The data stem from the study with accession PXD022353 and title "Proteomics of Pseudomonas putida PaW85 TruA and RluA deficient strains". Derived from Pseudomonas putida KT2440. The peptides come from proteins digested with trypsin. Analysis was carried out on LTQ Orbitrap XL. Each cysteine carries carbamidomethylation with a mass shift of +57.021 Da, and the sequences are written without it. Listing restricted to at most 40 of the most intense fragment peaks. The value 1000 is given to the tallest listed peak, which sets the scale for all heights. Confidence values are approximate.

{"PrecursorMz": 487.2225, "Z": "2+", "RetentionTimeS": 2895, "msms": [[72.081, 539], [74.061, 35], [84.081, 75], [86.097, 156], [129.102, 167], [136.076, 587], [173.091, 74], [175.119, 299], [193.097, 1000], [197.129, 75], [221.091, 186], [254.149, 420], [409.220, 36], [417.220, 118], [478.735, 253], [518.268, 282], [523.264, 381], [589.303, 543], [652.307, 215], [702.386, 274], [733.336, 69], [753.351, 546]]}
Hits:
1. GYTENAYR (prob. 99%)
Modified residues: none; Molecular formula: C42H60N12O15; Theoretical neutral mass: 972.4301 Da; Cleavages seen: 5 of 7; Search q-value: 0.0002; From protein: Peptidoglycan D,D-transpeptidase FtsI (ftsI, Q88N82); Location: 496-503; Taxon: Pseudomonas putida; Order not fixed by the main ion series: G1-Y2, A6-Y7
Fragment ions:
m/z 175.119: y1
m/z 409.220: y3
m/z 523.264: y4
m/z 652.307: y5
m/z 753.351: y6
m/z 221.091: b2
m/z 193.097: a2
m/z 74.061: Imm-T
m/z 136.076: Imm-Y